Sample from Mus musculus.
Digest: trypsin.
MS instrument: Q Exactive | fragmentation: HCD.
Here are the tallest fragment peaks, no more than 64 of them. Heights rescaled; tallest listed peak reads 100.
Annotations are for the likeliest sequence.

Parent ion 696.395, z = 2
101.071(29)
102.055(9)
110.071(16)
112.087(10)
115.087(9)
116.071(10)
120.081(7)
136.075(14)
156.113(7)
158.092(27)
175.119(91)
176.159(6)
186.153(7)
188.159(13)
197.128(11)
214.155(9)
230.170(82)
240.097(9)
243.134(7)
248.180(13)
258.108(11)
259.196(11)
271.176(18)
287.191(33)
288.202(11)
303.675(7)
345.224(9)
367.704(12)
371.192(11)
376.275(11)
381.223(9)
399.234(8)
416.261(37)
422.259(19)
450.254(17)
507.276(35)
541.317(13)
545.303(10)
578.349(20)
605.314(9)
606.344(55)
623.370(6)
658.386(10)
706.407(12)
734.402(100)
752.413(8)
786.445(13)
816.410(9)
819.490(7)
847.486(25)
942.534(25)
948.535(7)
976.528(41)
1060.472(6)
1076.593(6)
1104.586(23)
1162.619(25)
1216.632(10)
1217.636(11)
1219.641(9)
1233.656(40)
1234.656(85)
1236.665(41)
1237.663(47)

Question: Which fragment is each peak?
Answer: 175.119 -> y(1); 288.202 -> y(2); 416.261 -> y(3); 545.303 -> y(4); 658.386 -> y(5); 786.445 -> y(6); 942.534 -> y(8); 287.191 -> b(1); 450.254 -> b(2); 507.276 -> b(3); 606.344 -> b(4); 734.402 -> b(5); 847.486 -> b(6); 976.528 -> b(7); 1104.586 -> b(8); 158.092 -> y(1)-17; 271.176 -> y(2)-17; 399.234 -> y(3)-17; 259.196 -> a(1); 422.259 -> a(2); 578.349 -> a(4); 706.407 -> a(5); 819.490 -> a(6); 948.535 -> a(7); 1076.593 -> a(8); 240.097 -> internal-EQ-18; 243.134 -> internal-IE; 258.108 -> internal-EQ; 371.192 -> internal-QIE; 101.071 -> imm Q; 102.055 -> imm E; 112.087 -> imm R-17; 136.075 -> imm Y; 230.170 -> whole tag

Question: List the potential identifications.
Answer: [TMT6plex]-GYGVQIEQIR
Probability correct: 0.99

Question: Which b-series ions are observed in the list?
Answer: b1, b2, b3, b4, b5, b6, b7 and b8.